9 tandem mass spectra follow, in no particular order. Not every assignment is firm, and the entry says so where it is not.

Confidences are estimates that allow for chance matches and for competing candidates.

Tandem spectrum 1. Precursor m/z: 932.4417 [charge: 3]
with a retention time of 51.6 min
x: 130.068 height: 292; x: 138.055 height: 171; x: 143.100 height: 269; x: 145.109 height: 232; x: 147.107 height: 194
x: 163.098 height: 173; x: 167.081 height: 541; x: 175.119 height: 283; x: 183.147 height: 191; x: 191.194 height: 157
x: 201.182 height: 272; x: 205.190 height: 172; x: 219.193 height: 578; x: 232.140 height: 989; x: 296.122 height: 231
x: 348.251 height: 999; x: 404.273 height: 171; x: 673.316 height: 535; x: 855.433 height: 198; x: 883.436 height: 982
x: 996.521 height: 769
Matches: {"[iTRAQ8plex]-ESFSGAIPS[Phospho]EPLPPAGNSPGATN[Deamidated]GR": "low, 60%", "another sequence or form": "low, 40%"}
Measured neutral mass: 2794.303 Da
Peak annotations:
175.119 → y1
232.140 → y2
673.316 → y7
883.436 → b6
996.521 → b7

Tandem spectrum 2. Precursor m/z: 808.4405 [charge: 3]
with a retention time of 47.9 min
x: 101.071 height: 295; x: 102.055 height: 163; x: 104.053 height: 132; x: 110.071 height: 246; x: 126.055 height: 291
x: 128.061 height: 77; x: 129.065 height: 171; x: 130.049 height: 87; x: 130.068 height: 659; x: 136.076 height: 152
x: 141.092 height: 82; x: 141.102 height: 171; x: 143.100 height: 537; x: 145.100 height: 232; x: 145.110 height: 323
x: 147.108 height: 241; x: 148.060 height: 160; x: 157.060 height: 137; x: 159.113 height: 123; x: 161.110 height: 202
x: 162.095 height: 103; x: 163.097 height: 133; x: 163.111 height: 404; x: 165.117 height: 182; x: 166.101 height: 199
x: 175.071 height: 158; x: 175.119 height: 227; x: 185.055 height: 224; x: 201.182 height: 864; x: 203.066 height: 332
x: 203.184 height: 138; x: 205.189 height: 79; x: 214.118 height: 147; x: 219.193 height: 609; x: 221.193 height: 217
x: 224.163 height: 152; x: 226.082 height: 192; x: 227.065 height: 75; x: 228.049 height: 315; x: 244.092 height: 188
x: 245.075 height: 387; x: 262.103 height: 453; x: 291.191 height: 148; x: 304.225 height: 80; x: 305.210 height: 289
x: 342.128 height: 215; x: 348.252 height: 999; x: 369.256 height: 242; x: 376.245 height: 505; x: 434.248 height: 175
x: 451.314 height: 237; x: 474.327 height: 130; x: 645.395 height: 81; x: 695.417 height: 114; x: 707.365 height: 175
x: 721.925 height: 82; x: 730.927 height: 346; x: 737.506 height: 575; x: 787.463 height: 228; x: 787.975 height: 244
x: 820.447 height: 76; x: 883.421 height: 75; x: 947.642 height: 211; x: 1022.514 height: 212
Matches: {"[iTRAQ8plex]-K[iTRAQ8plex]PIPEDTALLN[Deamidated]SSSVNE": "low, 45%", "[iTRAQ8plex]-K[iTRAQ8plex]PIPEDTALLNSSSVNE picked at isotope +1": "low, 40%", "another sequence or form": "very low, 15%"}
A deamidated peptide is hard to tell from a heavier isotope of the unmodified one.
Protein match: LD36721p (Dmel\CG1275, Q9I7U1)
Measured neutral mass: 2422.300 Da
Peak annotations (first sequence):
148.060 → y1
262.103 → y2
737.506 → b1
369.256 → b1 2+
947.642 → b3
474.327 → b3 2+
695.417 → b7 2+
730.927 → b8 2+
787.463 → b9 2+
130.049 → y1-H2O
244.092 → y2-H2O
245.075 → y2-NH3
721.925 → b8-H2O 2+
342.128 → internal PED
102.055 → imm E
305.210 → intact tag

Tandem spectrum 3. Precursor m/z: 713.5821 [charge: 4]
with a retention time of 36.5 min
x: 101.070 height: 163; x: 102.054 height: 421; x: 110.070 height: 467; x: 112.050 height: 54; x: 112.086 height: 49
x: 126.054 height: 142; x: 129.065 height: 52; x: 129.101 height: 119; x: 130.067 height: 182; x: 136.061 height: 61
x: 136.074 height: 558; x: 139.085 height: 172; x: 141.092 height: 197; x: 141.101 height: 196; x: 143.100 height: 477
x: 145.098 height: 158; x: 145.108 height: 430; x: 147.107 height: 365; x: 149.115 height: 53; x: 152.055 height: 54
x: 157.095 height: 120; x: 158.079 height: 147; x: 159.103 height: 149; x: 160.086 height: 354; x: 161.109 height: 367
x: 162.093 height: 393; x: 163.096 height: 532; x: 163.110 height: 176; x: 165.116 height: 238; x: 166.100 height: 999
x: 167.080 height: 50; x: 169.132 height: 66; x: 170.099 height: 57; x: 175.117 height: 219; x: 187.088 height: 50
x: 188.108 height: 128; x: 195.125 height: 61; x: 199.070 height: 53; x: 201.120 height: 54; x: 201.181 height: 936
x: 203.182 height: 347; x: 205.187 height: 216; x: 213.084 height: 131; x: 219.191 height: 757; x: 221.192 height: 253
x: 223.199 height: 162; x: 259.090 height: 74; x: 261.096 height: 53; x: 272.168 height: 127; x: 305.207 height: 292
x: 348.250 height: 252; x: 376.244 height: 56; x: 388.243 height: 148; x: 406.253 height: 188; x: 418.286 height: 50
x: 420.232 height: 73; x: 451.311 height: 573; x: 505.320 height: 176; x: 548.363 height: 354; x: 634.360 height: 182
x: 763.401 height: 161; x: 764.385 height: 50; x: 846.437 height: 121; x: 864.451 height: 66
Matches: {"[iTRAQ8plex]-TVEETFS[Phospho]GYNSGDEHHQPK[iTRAQ8plex] picked at isotope +1": "very low, 25%", "[iTRAQ8plex]-TVEETFSGY[Phospho]NSGDEHHQPK[iTRAQ8plex] picked at isotope +1": "very low, 20%", "[iTRAQ8plex]-TVEETFSGYNS[Phospho]GDEHHQPK[iTRAQ8plex] picked at isotope +1": "very low, 15%", "[iTRAQ8plex]-TVEET[Phospho]FSGYNSGDEHHQPK[iTRAQ8plex] picked at isotope +1": "very low, 15%", "another sequence or form": "very low, 25%"}
The fragments leave the site open.
Measured neutral mass: 2850.299 Da (M+1 peak)
Peak annotations (first sequence):
451.311 → y1
548.363 → y2
406.253 → b1
505.320 → b2
634.360 → b3
763.401 → b4
864.451 → b5
846.437 → b5-H2O
101.070 → imm Q
102.054 → imm E
110.070 → imm H
136.074 → imm Y
305.207 → intact tag

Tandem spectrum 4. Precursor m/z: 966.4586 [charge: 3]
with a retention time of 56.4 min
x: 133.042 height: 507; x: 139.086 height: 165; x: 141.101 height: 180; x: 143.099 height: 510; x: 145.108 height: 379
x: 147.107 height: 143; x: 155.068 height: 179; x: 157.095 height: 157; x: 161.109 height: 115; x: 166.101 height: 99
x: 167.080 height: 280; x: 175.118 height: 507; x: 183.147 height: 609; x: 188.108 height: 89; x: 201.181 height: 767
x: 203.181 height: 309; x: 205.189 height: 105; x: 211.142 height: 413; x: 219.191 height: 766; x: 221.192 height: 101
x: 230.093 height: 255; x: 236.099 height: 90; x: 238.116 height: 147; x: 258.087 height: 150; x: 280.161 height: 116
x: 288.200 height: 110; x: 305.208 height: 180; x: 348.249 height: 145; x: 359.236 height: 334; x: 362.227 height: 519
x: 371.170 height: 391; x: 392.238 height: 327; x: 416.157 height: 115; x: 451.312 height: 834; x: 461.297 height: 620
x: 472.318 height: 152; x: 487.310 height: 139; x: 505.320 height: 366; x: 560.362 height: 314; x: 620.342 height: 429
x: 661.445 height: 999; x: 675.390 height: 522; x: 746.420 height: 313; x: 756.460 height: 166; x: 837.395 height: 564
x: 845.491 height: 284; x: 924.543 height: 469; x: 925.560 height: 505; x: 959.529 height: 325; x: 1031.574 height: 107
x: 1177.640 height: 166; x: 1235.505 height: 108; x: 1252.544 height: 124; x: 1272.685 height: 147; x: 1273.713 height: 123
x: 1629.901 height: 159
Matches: {"[iTRAQ8plex]-SIN[Deamidated]GC[Carbamidomethyl]PC[Carbamidomethyl]AS[Phospho]PIC[Carbamidomethyl]PSSPAGQVLALR": "high, 90%"}
Mods: an iTRAQ 8-plex tag on the N-terminus, deamidation on N3, carbamidomethylation on C5, carbamidomethylation on C7, phosphorylation on S9 and carbamidomethylation on C12
Bond coverage: 10 of 23
Protein match: Heat shock protein 26 (Hsp26, P02517)
Measured neutral mass: 2896.354 Da
Peak annotations:
175.118 → y1
288.200 → y2
359.236 → y3
472.318 → y4
756.460 → y7
924.543 → y9
392.238 → b1
505.320 → b2
620.342 → b3
837.395 → b5
1177.640 → y12-H2O
487.310 → b2-H2O
133.042 → imm C(cam)
305.208 → intact tag

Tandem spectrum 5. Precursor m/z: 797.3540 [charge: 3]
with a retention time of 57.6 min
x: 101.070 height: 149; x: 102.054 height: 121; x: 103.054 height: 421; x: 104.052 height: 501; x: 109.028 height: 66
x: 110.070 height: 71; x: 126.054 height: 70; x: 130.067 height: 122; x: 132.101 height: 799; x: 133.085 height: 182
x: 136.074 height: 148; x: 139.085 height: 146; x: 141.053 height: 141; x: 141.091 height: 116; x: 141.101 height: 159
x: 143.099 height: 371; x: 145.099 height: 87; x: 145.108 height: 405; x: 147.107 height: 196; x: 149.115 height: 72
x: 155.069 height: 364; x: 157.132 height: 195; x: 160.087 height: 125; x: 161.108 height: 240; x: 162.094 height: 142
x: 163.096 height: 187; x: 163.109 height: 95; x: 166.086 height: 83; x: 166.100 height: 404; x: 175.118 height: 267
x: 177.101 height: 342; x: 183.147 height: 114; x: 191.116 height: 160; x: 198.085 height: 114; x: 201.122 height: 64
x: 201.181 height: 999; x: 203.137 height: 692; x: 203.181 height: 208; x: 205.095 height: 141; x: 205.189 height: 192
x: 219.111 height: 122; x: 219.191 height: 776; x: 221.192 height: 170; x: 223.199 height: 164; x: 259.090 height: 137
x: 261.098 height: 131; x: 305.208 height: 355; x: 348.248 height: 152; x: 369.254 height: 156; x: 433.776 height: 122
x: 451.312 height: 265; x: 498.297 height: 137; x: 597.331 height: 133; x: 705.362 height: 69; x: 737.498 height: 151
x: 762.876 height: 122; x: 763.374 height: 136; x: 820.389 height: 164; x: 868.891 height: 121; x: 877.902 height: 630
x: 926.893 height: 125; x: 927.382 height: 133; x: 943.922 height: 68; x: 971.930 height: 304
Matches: {"[iTRAQ8plex]-K[iTRAQ8plex]EES[Phospho]ESEDDDMGFAL": "moderate, 80%", "[iTRAQ8plex]-K[iTRAQ8plex]EESES[Phospho]EDDDMGFAL": "very low, 15%"}
The fragments leave the site open.
Measured neutral mass: 2389.040 Da
Peak annotations (first sequence):
132.101 → y1
203.137 → y2
737.498 → b1
369.254 → b1 2+
433.776 → b2 2+
498.297 → b3 2+
926.893 → b10 2+
597.331 → b5-H3PO4 2+
705.362 → b7-H3PO4 2+
762.876 → b8-H3PO4 2+
820.389 → b9-H3PO4 2+
877.902 → b10-H3PO4 2+
971.930 → b12-H3PO4 2+
102.054 → imm E
104.052 → imm M
305.208 → intact tag
763.374 → b8-H3PO4 2+ isotope

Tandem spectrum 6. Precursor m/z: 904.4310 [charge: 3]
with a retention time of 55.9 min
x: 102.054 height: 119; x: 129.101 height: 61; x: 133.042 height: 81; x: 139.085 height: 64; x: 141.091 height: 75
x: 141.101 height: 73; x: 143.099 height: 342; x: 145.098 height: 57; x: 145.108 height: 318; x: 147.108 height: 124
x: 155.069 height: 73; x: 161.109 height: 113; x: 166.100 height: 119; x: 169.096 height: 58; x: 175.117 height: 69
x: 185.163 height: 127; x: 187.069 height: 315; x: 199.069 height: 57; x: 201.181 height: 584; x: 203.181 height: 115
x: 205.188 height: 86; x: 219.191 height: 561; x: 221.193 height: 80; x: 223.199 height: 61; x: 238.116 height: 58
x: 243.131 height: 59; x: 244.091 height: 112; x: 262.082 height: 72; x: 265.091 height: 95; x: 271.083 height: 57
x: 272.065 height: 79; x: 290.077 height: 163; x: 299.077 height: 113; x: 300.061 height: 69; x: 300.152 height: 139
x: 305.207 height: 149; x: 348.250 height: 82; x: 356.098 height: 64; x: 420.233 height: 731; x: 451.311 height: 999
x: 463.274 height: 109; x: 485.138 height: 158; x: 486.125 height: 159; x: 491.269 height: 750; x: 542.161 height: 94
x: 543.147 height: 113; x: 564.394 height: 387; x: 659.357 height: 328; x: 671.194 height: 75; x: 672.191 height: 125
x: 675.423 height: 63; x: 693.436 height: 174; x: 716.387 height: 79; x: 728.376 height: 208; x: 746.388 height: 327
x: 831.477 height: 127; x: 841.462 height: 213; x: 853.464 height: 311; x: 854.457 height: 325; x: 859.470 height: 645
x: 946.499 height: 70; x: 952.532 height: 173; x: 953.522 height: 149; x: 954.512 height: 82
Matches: {"[iTRAQ8plex]-DAPASLSS[Phospho]C[Carbamidomethyl]GEGELVC[Carbamidomethyl]EIK[iTRAQ8plex] picked at isotope +1": "high, 95%"}
Mods: an iTRAQ 8-plex tag on the N-terminus, phosphorylation on S8, carbamidomethylation on C9, carbamidomethylation on C16 and an iTRAQ 8-plex tag on K19
Bond coverage: 11 of 18
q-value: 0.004
Measured neutral mass: 2710.271 Da (M+1 peak)
Peak annotations:
451.311 → y1
564.394 → y2
693.436 → y3
853.464 → y4
952.532 → y5
420.233 → b1
491.269 → b2
659.357 → b4
746.388 → b5
859.470 → b6
946.499 → b7
675.423 → y3-H2O
728.376 → b5-H2O
841.462 → b6-H2O
463.274 → a2
831.477 → a6
141.101 → internal AP-CO
169.096 → internal AP
187.069 → internal GE
243.131 → internal EL
244.091 → internal GEG
262.082 → internal C[Carbamidomethyl]E-CO
272.065 → internal C[Carbamidomethyl]E-H2O
290.077 → internal C[Carbamidomethyl]E
300.152 → internal GEL
102.054 → imm E
133.042 → imm C(cam)
305.207 → intact tag

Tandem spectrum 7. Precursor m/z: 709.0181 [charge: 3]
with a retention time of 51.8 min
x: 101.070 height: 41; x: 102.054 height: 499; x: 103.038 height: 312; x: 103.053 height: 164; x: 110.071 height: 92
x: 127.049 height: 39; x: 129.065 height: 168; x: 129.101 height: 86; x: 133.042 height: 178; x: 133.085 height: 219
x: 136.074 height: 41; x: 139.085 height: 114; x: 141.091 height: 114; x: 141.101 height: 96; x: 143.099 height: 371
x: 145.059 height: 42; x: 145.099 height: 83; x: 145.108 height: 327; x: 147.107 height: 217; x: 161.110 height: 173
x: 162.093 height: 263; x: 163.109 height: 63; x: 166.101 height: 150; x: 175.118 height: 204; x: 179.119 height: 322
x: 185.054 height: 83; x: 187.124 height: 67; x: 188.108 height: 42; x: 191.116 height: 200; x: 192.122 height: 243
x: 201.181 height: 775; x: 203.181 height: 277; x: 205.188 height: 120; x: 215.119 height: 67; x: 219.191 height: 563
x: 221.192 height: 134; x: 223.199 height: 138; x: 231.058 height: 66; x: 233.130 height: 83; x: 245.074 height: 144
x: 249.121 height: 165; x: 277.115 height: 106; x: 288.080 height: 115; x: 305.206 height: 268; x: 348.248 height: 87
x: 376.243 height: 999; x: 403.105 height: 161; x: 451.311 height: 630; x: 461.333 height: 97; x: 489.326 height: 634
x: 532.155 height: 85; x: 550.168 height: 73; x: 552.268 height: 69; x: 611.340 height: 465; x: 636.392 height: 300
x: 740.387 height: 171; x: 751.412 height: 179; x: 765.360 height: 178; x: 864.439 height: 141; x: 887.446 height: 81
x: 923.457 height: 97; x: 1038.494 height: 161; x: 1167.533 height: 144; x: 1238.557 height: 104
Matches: {"[iTRAQ8plex]-AIFN[Deamidated]GDDEAFEC[Carbamidomethyl]K[iTRAQ8plex]": "high, 90%"}
Mods: an iTRAQ 8-plex tag on the N-terminus, deamidation on N4, carbamidomethylation on C12 and an iTRAQ 8-plex tag on K13
Bond coverage: 10 of 12
Measured neutral mass: 2124.032 Da
Peak annotations:
451.311 → y1
611.340 → y2
887.446 → y4
376.243 → b1
489.326 → b2
636.392 → b3
751.412 → b4
923.457 → b6
1038.494 → b7
1167.533 → b8
1238.557 → b9
348.248 → a1
461.333 → a2
288.080 → internal N[Deamidated]GD
403.105 → internal N[Deamidated]GDD
102.054 → imm E
133.042 → imm C(cam)
305.206 → intact tag

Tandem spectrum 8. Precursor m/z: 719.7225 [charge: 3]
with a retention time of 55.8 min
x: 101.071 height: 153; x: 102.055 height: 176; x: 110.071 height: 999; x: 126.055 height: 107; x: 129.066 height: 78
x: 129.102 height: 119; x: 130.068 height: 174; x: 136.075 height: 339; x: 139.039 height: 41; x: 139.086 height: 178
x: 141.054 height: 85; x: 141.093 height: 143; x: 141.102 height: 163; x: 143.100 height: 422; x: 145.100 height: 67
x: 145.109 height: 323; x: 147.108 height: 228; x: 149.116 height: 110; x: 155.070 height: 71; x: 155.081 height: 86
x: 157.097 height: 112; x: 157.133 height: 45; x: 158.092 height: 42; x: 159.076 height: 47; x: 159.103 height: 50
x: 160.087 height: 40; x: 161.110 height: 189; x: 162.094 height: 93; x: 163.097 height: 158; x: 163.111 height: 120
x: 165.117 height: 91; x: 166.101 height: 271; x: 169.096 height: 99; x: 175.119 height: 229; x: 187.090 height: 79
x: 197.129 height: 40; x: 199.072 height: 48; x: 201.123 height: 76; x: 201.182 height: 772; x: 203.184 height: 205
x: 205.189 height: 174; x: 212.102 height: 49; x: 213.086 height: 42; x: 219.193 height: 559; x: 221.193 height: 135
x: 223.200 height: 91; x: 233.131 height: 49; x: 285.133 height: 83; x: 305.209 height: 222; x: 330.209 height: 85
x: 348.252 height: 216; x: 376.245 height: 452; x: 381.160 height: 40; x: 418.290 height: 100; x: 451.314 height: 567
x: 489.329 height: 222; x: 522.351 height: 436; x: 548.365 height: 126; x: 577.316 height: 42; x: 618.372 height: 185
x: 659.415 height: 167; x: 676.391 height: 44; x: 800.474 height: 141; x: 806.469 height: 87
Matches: {"[iTRAQ8plex]-AIELS[Phospho]PGNALFHAK[iTRAQ8plex] picked at isotope +1": "low, 55%", "[iTRAQ8plex]-AIELS[Phospho]PGN[Deamidated]ALFHAK[iTRAQ8plex]": "low, 45%"}
A deamidated peptide is hard to tell from a heavier isotope of the unmodified one.
Protein match: Hsc70-interacting protein 2 (HIP-R, Q86DS1)
Measured neutral mass: 2156.146 Da (M+1 peak)
Peak annotations (first sequence):
451.314 → y1
522.351 → y2
659.415 → y3
330.209 → y3 2+
806.469 → y4
376.245 → b1
489.329 → b2
618.372 → b3
800.474 → b5-H3PO4
348.252 → a1
102.055 → imm E
110.071 → imm H
305.209 → intact tag

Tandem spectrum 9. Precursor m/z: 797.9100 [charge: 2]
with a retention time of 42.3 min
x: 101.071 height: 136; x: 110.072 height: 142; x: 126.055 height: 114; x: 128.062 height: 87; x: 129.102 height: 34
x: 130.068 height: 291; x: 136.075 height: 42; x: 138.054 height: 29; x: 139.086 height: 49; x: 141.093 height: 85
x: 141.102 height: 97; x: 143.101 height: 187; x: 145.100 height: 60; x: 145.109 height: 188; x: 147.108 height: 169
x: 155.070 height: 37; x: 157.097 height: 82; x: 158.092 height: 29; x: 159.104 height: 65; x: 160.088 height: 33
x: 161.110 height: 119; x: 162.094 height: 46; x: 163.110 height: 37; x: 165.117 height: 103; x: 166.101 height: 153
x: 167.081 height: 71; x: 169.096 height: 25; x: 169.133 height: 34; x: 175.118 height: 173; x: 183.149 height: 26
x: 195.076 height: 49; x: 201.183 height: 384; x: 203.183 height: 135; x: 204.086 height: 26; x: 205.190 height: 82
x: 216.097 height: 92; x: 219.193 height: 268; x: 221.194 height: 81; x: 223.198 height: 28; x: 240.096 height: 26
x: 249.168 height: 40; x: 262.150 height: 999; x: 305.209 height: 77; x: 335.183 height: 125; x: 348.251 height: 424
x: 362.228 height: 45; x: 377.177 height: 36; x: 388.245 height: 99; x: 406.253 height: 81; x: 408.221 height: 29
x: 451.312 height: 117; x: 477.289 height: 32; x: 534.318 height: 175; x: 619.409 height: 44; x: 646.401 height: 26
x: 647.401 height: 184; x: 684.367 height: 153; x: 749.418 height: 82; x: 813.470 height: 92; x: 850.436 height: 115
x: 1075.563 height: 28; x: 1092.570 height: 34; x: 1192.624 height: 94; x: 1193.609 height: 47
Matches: {"[iTRAQ8plex]-TAGLPS[Phospho]PPIN[Deamidated]SR": "high, 90%"}
Mods: an iTRAQ 8-plex tag on the N-terminus, phosphorylation on S6 and deamidation on N10
Bond coverage: 6 of 11
Measured neutral mass: 1593.805 Da
Peak annotations:
175.118 → y1
262.150 → y2
377.177 → y3
684.367 → y6
534.318 → b3
647.401 → b4
158.092 → y1-NH3
850.436 → y8-H3PO4
813.470 → b6-H3PO4
619.409 → a4

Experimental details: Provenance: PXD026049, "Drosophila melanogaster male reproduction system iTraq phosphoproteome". Sample origin: Drosophila melanogaster. The study asks how Wolbachia (wMel) infection changes the phosphoproteome of the male reproductive system of Drosophila melanogaster, in relation to spermatogenesis. Male reproductive systems from Wolbachia-infected flies and uninfected (Wolbachia-free) flies were compared in three biological replicates each using iTRAQ labelling and phosphopeptide enrichment. Experimental condition: material: male reproductive system (testis, accessory gland, ejaculatory duct, ejaculatory bulb); extract: TiO2 phosphopeptide enrichment; mixed conditions: Wolbachia wMel-infected and uninfected males, 3 replicates each. Digest: trypsin. The instrument was Q Exactive HF, and the fragmentation method was HCD.